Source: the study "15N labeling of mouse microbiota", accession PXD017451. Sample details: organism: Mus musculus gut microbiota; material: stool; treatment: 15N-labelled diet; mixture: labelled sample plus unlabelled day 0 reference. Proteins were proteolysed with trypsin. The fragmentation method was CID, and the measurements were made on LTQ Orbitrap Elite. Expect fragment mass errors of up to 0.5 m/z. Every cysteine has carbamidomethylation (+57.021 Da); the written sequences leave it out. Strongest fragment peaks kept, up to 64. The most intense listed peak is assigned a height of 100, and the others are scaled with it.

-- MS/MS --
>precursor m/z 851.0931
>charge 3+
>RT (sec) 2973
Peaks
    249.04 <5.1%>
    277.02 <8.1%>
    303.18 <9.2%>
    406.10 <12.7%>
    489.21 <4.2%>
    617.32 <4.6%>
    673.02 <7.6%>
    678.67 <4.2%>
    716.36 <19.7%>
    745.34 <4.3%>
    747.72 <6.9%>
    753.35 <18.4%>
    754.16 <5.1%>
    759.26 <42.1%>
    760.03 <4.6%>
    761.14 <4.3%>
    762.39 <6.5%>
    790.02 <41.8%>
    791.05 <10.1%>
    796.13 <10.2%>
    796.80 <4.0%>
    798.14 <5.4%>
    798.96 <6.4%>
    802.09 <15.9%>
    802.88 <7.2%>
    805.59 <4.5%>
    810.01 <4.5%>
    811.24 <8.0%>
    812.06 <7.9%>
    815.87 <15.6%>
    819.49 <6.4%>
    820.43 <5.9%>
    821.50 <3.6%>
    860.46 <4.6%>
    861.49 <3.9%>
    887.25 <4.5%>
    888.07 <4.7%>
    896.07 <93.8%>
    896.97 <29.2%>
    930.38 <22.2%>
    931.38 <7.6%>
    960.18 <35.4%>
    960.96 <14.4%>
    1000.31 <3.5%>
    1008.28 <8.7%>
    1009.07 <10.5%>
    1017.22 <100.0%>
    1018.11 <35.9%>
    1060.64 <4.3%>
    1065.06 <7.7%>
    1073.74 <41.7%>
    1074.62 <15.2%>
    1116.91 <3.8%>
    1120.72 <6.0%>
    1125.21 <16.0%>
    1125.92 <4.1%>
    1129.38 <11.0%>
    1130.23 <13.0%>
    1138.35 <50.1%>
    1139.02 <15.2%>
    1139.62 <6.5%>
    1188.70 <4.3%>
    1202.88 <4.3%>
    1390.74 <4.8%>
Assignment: FEEINKVLFSREEGQQQGEQR (prob. 0.99)
Modifications: none
Chemical formula: C109H171N33O38
Monoisotopic mass: 2550.2463 Da
Error: +4.4 ppm
Matched intensity: 64%
Backbone bonds with an ion: 15 of 20
Measured neutral mass: 2550.257 Da
Annotation:
- a2, 249.04
- b2, 277.02
- y2, 303.18
- b3, 406.10
- y4, 489.21
- y5, 617.32
- y12++ or y18+++, 716.36
- y6, 745.34
- y19-H2O+++ or y19-NH3+++, 753.35
- y19+++, 759.26
- y13++, 790.02
- y20-H2O+++, 796.13
- b7, 860.46
- y15++, 896.07
- y8, 930.38
- y8 iso1, 931.38
- y16++, 960.18
- y17-H2O++ or y17-NH3++, 1008.28
- y17++, 1017.22
- b18++, 1060.64
- y18++, 1073.74
- b9, 1120.72
- b19++, 1125.21
- y19-H2O++ or y19-NH3++, 1129.38
- y19++, 1138.35
- y20++, 1202.88